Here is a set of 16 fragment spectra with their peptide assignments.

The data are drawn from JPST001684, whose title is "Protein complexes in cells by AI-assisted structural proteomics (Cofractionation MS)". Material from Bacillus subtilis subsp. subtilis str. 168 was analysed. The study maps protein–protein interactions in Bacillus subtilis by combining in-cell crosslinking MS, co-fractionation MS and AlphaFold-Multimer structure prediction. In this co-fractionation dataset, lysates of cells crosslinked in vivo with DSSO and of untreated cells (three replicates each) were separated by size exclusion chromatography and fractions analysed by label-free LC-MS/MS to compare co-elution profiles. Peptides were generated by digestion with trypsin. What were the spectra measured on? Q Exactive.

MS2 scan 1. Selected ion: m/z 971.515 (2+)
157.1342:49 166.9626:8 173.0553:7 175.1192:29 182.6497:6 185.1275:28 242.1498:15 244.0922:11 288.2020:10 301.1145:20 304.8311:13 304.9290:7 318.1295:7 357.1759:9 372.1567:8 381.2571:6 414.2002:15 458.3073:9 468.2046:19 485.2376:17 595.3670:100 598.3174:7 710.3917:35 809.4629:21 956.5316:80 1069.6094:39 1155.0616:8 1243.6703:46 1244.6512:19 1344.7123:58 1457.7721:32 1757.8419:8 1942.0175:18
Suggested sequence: AIGDQLTC[+71.0371]IFVDHGLLR (90%)
Protein's organism: Bacillus subtilis
Fragment matches:
- y5, 595.37
- y8, 956.53
- y11, 1344.71
- a2, 157.13
- y10, 1243.67
- y9, 1069.61
- y6, 710.39
- y12, 1457.77
- y1, 175.12
- b2, 185.13
- y7, 809.46
- internal-GDQ, 301.11
- b5-NH3, 468.20
- p, 1942.02
- b5, 485.24
- internal-IGDQ, 414.20
- b3, 242.15
- internal-DQ, 244.09
- y2, 288.20
- b4, 357.18
- y4, 458.31
- b6, 598.32
- internal-GD, 173.06

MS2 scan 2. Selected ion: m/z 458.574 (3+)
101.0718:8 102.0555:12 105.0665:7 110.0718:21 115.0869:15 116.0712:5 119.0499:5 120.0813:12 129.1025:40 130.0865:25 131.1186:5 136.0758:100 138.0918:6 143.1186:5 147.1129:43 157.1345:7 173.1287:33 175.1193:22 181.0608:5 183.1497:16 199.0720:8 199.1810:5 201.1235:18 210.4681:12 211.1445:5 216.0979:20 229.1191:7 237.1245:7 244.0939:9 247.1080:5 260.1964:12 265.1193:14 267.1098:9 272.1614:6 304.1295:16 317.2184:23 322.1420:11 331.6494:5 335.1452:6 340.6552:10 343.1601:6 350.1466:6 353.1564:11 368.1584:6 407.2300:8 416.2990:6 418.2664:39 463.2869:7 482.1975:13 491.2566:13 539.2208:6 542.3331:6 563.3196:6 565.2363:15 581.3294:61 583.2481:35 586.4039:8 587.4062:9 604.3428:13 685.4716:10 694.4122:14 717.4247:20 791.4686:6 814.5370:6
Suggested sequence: SQHETPLYTGLK (99%)
Calculated mass: 1372.6987 Da | Bond coverage: 10 of 11 | Protein's organism: Bacillus subtilis
Fragment matches:
- imm Y, 136.08
- y5, 581.33
- y1, 147.11
- y1-H2O, 129.10
- y4, 418.27
- b5, 583.25
- y1-NH3, 130.09
- y3, 317.22
- imm H, 110.07
- b2, 216.10
- y4-NH3^2+, 201.12
- internal-YTG-H2O, 304.13
- internal-PL-CO, 183.15
- b5-H2O, 565.24
- y6, 694.41
- internal-YT, 265.12
- b4, 482.20
- y2, 260.20
- imm E, 102.06
- b3, 353.16
- internal-YTG, 322.14
- b6^2+, 340.66
- internal-HE, 267.11
- imm Q, 101.07
- b2-NH3, 199.07
- internal-YT-CO, 237.12
- internal-HET-H2O, 350.15
- internal-TGL, 272.16
- b3-H2O, 335.15
- internal-HET, 368.16
- y7, 791.47
- y5-H2O, 563.32
- internal-PL, 211.14
- b6-H2O^2+, 331.65
- internal-YT-H2O, 247.11

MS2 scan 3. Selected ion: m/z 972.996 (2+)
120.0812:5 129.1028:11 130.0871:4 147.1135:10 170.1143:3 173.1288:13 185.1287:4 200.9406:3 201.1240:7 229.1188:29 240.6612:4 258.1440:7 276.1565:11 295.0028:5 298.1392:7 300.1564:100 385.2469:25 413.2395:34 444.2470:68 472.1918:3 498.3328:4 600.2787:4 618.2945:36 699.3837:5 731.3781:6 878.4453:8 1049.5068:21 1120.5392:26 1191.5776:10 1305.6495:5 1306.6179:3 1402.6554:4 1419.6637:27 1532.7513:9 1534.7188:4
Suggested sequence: LDALINNAAGNFIC[+71.0371]PAEK (90%)
Protein's organism: Bacillus subtilis
Fragment matches:
- b3, 300.16
- y4, 444.25
- y5, 618.29
- b4, 413.24
- b2, 229.12
- y13, 1419.66
- y10, 1120.54
- a4, 385.25
- y9, 1049.51
- y2, 276.16
- y1-H2O, 129.10
- y11, 1191.58
- y1, 147.11
- y14, 1532.75
- y7, 878.45
- y2-H2O, 258.14
- internal-PAE, 298.14
- a2, 201.12
- y6, 731.38
- imm F, 120.08
- internal-AL, 185.13
- y5-H2O, 600.28
- y13-NH3, 1402.66
- y1-NH3, 130.09

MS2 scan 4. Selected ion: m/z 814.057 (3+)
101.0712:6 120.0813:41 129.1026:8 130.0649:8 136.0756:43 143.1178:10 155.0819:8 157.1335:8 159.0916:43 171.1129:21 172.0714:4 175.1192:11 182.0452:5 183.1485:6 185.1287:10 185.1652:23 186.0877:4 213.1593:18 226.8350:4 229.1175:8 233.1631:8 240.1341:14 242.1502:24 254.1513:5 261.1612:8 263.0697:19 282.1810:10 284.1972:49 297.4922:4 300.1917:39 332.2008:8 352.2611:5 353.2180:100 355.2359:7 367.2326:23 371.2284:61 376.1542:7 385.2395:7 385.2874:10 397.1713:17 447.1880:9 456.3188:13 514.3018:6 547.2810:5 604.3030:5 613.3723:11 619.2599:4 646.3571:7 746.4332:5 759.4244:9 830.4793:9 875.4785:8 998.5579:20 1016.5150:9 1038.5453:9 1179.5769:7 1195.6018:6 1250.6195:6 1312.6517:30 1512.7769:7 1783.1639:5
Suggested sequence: YSPDAWMLNYSNPAAIVAEATR (90%)
Calculated mass: 2439.1529 Da | Bond coverage: 6 of 21 | Protein's organism: Bacillus subtilis
Fragment matches:
- imm Y, 136.08
- imm W, 159.09
- y10, 998.56
- y1, 175.12
- y7, 759.42
- y8, 830.48
- y6, 646.36
- y5, 547.28

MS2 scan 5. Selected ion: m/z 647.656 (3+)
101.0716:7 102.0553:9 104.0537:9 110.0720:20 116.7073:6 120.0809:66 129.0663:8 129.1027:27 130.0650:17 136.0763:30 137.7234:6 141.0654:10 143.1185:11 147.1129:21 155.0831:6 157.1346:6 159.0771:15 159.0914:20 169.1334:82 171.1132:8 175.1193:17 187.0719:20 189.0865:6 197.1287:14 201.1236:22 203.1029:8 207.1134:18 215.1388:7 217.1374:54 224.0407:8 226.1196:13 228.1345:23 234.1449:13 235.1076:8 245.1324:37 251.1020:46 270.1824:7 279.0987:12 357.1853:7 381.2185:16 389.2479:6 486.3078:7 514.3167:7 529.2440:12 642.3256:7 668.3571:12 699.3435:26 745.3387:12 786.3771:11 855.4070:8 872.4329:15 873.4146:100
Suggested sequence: LMVGLGWDPVSSGGGFFSK (99%)
Calculated mass: 1939.9502 Da | Bond coverage: 8 of 18 | Protein's organism: Bacillus subtilis
Fragment matches:
- y9, 873.41
- internal-PV-CO, 169.13
- imm F, 120.08
- a2, 217.14
- b2, 245.13
- y1-H2O, 129.10
- y7, 699.34
- internal-GLG, 228.13
- y1, 147.11
- imm W, 159.09
- internal-FS-CO, 207.11
- b8, 872.43
- internal-PV, 197.13
- y2, 234.14
- y8, 786.38
- internal-GL-CO, 143.12
- imm M, 104.05
- y9-H2O, 855.41
- internal-GL, 171.11
- internal-FS, 235.11
- y6, 642.33
- internal-VGL, 270.18

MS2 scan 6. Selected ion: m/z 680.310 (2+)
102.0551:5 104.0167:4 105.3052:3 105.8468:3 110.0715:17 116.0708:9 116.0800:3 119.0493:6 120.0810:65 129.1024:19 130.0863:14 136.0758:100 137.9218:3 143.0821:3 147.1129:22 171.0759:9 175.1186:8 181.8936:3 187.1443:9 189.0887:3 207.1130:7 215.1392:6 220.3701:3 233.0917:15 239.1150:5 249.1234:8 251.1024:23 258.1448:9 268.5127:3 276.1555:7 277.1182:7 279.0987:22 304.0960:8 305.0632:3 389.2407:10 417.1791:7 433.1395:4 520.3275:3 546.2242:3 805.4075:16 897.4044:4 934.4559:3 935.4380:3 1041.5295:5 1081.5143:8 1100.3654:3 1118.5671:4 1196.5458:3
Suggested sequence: YDFEC[+71.0371]EILEK (90%)
Protein's organism: Bacillus subtilis
Fragment matches:
- imm Y, 136.08
- imm F, 120.08
- a2, 251.10
- b2, 279.10
- y1, 147.11
- y1-H2O, 129.10
- y6, 805.41
- y1-NH3, 130.09
- y3, 389.24
- y2-H2O, 258.14
- internal-EC[+71.0371], 304.10
- y8, 1081.51
- internal-FE-CO, 249.12
- y2, 276.16
- internal-C[+71.0371]EI, 417.18
- internal-FE, 277.12
- imm E, 102.06
- internal-EC[+71.0371]E, 433.14
- y9, 1196.55
- y7, 934.46
- internal-EC[+71.0371]EI, 546.22

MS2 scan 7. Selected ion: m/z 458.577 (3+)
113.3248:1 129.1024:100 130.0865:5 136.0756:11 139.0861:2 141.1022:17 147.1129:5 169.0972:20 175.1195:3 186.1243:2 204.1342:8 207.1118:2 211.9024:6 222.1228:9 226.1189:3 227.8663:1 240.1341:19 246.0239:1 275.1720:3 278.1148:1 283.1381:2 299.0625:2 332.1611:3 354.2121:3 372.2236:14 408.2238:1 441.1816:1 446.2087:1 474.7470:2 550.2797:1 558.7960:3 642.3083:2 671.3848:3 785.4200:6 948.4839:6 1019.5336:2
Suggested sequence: EKPAYNGNKPAGK (99%)
Calculated mass: 1372.7099 Da | Bond coverage: 9 of 12 | Protein's organism: Bacillus subtilis
Fragment matches:
- y1-H2O, 129.10
- b3-H2O^2+, 169.10
- b2-H2O, 240.13
- y4, 372.22
- imm Y, 136.08
- y2, 204.13
- y9, 948.48
- y8, 785.42
- y1, 147.11
- y1-NH3, 130.09
- y3, 275.17
- internal-PAG, 226.12
- y7, 671.38
- y11^2+, 558.80
- internal-PAY, 332.16
- y4-H2O, 354.21
- y10, 1019.53
- y2-H2O, 186.12
- y9^2+, 474.75
- internal-YN, 278.11
- b4-H2O, 408.22
- b10^2+, 550.28

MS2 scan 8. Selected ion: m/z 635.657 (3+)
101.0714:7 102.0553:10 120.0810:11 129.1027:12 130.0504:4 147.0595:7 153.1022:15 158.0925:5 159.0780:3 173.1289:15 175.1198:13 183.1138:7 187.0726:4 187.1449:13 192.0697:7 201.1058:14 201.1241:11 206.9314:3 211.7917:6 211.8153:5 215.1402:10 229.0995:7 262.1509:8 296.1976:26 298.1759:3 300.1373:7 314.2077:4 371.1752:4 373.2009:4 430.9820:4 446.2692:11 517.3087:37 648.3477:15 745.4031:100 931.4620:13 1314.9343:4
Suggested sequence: VTILC[+71.0371]TGSQGEPMAALSR (90%)
Protein's organism: Bacillus subtilis
Fragment matches:
- y7, 745.40
- y5, 517.31
- b3-H2O, 296.20
- y6, 648.35
- a2, 173.13
- internal-PM-CO, 201.11
- y9, 931.46
- internal-TI-CO, 187.14
- y1, 175.12
- b2, 201.12
- y4, 446.27
- internal-TI, 215.14
- imm E, 102.06
- y2, 262.15
- b2-H2O, 183.11
- internal-PM, 229.10
- imm Q, 101.07
- internal-PMA, 300.14
- y1-NH3, 158.09
- internal-PMAA, 371.18
- internal-GE, 187.07
- b3, 314.21
- y7^2+, 373.20
- internal-TG, 159.08

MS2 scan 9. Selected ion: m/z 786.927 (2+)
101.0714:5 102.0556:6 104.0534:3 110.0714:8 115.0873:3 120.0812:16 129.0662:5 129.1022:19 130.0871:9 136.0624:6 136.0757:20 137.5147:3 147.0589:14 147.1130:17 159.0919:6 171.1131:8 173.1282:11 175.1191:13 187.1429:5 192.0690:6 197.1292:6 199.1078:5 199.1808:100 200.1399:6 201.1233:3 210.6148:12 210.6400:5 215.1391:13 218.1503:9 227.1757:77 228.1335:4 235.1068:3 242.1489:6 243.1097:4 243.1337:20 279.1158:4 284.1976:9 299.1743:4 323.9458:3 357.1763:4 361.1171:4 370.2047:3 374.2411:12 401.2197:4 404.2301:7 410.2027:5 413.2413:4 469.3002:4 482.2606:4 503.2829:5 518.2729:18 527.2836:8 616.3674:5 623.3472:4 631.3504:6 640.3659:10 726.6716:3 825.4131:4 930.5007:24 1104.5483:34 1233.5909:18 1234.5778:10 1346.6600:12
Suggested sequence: LIIEC[+71.0371]GELLNWAK (90%)
Protein's organism: Bacillus subtilis
Fragment matches:
- a2, 199.18
- b2, 227.18
- y9, 1104.55
- y8, 930.50
- internal-IE, 243.13
- y1-H2O, 129.10
- y10, 1233.59
- y4, 518.27
- y1, 147.11
- internal-IE-CO, 215.14
- y11, 1346.66
- y1-NH3, 130.09
- y2, 218.15
- y3, 404.23
- imm W, 159.09
- y5, 631.35
- y2-H2O, 200.14
- imm E, 102.06
- internal-LN, 228.13
- internal-GELL, 413.24
- internal-EC[+71.0371]G, 361.12
- b4, 469.30
- y2-NH3, 201.12

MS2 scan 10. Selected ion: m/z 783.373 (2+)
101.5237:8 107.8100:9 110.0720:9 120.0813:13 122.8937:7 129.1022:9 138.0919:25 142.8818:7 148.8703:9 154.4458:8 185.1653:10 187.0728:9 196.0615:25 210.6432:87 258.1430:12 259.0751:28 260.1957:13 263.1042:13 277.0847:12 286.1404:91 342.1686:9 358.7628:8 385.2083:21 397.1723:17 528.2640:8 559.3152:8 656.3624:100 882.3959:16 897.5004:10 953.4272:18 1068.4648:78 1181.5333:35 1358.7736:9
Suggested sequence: ADVVIDATDNFETR (90%)
Calculated mass: 1564.7369 Da | Bond coverage: 6 of 13 | Protein's organism: Bacillus subtilis
Fragment matches:
- b3, 286.14
- y9, 1068.46
- y10, 1181.53
- b4, 385.21
- y8, 953.43
- y7, 882.40
- imm F, 120.08
- a3, 258.14
- b2, 187.07

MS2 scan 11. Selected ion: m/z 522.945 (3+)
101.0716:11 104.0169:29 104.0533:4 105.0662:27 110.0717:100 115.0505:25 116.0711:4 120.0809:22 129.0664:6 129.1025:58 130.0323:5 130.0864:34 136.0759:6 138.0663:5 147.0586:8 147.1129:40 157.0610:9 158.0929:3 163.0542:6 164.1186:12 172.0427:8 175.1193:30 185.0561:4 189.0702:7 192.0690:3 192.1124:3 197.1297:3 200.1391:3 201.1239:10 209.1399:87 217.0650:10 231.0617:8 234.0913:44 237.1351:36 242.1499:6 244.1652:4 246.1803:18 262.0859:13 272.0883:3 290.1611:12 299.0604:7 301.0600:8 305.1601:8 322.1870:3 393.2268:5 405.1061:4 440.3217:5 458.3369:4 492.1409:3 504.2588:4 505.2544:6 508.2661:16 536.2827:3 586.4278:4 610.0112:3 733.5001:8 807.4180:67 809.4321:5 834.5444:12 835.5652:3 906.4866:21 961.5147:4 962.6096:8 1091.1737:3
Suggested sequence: SC[+71.0371]DDIQTFKLVVK (90%)
Protein's organism: Bacillus subtilis
Fragment matches:
- y1-H2O, 129.10
- a2, 234.09
- y1, 147.11
- y1-NH3, 130.09
- imm F, 120.08
- y2, 246.18
- b2, 262.09
- y7, 834.54
- imm Q, 101.07
- y8, 962.61
- y6, 733.50
- y4-H2O, 440.32
- y4, 458.34
- y5, 586.43
- internal-C[+71.0371]DD, 405.11
- b4, 492.14

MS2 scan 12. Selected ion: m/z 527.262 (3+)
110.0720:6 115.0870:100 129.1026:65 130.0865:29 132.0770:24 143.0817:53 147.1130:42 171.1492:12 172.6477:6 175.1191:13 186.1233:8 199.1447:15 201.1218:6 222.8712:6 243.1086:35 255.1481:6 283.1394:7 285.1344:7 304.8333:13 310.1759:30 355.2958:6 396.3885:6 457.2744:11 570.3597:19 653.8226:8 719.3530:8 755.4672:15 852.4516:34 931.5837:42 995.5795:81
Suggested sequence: AANQVEDKREEYK (90%)
Calculated mass: 1578.7638 Da | Bond coverage: 4 of 12 | Protein's organism: Bacillus subtilis
Fragment matches:
- a2, 115.09
- y1-H2O, 129.10
- b2, 143.08
- y1, 147.11
- internal-NQ, 243.11
- y6, 852.45
- y2, 310.18
- y1-NH3, 130.09
- y10-NH3^2+, 653.82
- y11^2+, 719.35

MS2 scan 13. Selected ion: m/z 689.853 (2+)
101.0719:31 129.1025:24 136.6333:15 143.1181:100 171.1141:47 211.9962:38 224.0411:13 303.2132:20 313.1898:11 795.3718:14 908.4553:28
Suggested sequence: GIQTALEM(ox)TDRK (90%)
Calculated mass: 1377.6922 Da | Bond coverage: 4 of 11 | Protein's organism: Bacillus subtilis
Fragment matches:
- a2, 143.12
- b2, 171.11
- imm Q, 101.07
- y7, 908.46
- y1-H2O, 129.10
- y2, 303.21
- y6, 795.37

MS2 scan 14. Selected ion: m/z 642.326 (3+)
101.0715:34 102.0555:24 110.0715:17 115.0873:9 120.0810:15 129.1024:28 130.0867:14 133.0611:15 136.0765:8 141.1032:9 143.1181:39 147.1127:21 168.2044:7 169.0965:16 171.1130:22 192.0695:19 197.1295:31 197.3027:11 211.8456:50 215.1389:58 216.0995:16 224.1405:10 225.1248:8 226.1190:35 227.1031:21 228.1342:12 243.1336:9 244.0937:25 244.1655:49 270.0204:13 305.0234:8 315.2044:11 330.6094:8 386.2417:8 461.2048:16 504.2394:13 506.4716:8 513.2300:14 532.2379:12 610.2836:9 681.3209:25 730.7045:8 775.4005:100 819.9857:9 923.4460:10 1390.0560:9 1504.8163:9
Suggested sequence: ELPAPQSEAVQPEYAAPK (90%)
Calculated mass: 1923.9578 Da | Bond coverage: 7 of 17 | Protein's organism: Bacillus subtilis
Fragment matches:
- y7, 775.40
- a2, 215.14
- y2, 244.17
- imm Q, 101.07
- y1-H2O, 129.10
- a1, 102.06
- y1, 147.11
- internal-PEYA, 461.20
- y1-NH3, 130.09
- internal-PQSEA, 513.23
- internal-PEYAA, 532.24
- y3, 315.20
- b9, 923.45
- internal-PAPQSE, 610.28
- b2, 243.13
- b2-H2O, 225.12
- imm Y, 136.08
- y4, 386.24

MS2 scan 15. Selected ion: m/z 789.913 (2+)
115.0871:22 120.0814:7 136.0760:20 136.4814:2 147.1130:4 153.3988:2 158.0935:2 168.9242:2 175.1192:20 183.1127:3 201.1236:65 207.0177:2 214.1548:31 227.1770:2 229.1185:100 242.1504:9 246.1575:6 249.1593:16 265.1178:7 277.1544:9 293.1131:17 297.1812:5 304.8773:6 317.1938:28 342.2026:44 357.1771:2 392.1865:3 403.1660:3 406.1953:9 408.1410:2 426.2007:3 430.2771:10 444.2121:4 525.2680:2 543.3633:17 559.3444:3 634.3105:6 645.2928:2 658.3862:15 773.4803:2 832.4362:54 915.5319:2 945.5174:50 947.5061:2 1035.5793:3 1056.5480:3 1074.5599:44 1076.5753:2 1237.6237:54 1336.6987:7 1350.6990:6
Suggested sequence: DLLYELC[+71.0371]DLIAAR (90%)
Protein's organism: Bacillus subtilis
Fragment matches:
- b2, 229.12
- a2, 201.12
- y7, 832.44
- y10, 1237.62
- y8, 945.52
- b3, 342.20
- y9, 1074.56
- y3, 317.19
- imm Y, 136.08
- y1, 175.12
- internal-YE, 293.11
- y5, 543.36
- internal-LY-CO, 249.16
- y6, 658.39
- y4, 430.28
- internal-LY, 277.15
- internal-LYE, 406.20
- internal-YE-CO, 265.12
- b5, 634.31
- y11, 1350.70
- y2, 246.16
- y9-H2O, 1056.55
- internal-LC[+71.0371]D, 403.17
- internal-LL, 227.18
- y1-NH3, 158.09

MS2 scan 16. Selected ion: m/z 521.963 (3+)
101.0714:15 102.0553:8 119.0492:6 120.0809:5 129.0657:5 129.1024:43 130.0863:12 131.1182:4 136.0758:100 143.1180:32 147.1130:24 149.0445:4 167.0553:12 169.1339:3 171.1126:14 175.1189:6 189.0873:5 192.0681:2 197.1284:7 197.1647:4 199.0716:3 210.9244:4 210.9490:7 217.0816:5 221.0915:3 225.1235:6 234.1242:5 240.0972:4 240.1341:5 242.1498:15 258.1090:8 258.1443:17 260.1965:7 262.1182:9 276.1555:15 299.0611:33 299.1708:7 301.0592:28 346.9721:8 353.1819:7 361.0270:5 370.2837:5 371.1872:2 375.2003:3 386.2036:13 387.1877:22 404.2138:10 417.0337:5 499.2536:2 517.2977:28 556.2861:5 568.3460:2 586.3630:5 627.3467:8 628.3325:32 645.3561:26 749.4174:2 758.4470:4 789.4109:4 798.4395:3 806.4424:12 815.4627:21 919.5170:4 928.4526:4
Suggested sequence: KKLSEYGLQLQEK (99%)
Calculated mass: 1562.8668 Da | Bond coverage: 9 of 12 | Protein's organism: Bacillus subtilis
Fragment matches:
- imm Y, 136.08
- b2^2+, 129.10
- y5-NH3, 628.33
- internal-GL-CO, 143.12
- y4, 517.30
- y5, 645.36
- y1, 147.11
- y3-NH3, 387.19
- y7, 815.46
- y2-H2O, 258.14
- y2, 276.16
- internal-LQ, 242.15
- imm Q, 101.07
- internal-GL, 171.11
- y3-H2O, 386.20
- y1-NH3, 130.09
- b7, 806.44
- y3, 404.21
- internal-QE, 258.11
- imm E, 102.06
- y5-H2O, 627.35
- internal-GLQ, 299.17
- b3, 370.28
- internal-SE, 217.08
- internal-SE-CO, 189.09
- y6, 758.45
- b7-NH3, 789.41
- b8, 919.52
- internal-QE-H2O, 240.10
- y7-NH3, 798.44
- internal-SE-H2O, 199.07
- internal-YG, 221.09
- b5-H2O, 568.35
- b6, 749.42
- internal-QLQE, 499.25